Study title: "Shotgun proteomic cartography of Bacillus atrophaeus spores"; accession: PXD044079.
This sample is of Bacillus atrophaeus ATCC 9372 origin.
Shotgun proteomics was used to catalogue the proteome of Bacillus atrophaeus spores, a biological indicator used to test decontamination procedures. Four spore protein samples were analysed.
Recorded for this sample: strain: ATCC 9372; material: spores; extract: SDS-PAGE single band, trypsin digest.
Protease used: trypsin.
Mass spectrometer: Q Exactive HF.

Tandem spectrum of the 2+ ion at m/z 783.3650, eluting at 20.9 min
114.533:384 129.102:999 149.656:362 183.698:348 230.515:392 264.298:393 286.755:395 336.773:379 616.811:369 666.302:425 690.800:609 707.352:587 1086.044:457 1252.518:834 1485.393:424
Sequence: GKKDEADDAATSAMR
Match confidence: tentative
Alternatives: n/a
Fragment ions: {"y(13)²⁺": 690.800, "y(7)": 707.352, "y(12)": 1252.518}